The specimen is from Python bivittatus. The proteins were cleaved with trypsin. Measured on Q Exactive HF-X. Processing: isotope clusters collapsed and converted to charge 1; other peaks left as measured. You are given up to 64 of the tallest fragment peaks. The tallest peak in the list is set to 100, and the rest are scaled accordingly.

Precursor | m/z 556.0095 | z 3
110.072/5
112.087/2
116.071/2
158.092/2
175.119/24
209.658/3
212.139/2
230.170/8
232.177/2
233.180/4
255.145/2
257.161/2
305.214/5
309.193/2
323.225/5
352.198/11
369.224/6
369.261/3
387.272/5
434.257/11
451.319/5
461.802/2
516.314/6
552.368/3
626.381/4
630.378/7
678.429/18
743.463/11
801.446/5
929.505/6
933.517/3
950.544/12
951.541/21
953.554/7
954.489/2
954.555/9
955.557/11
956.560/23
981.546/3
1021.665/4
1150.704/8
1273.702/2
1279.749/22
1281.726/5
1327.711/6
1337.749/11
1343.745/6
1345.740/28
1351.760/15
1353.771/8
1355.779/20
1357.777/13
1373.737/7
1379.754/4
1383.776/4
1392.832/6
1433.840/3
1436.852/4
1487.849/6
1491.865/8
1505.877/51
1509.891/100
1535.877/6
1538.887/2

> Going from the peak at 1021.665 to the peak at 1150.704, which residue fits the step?
Peak-to-peak difference 129.039; matches glutamate (E), residue mass 129.043.

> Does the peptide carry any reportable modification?
Yes. On the peptide: a TMTpro tag on the N-terminus and a TMTpro tag on K1.

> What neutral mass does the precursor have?
Neutral mass = 3 × (m/z − 1.00728) = 1665.007 Da.

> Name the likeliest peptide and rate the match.
[TMTpro]-K[TMTpro]QGVEEIVR - confident, 99%

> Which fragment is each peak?
y1 175.12, b6 1279.75, b5 1150.70, y4 516.31, y8 929.51, b7 1392.83, y7 801.45, whole tag 305.21, y3 387.27, b4 1021.67, b1(2+) 369.26, b3(2+) 461.80, y1-NH3 158.09, imm(R-NH3) 112.09, y2-NH3 257.16

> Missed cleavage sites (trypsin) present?
The peptide has 1, after K1.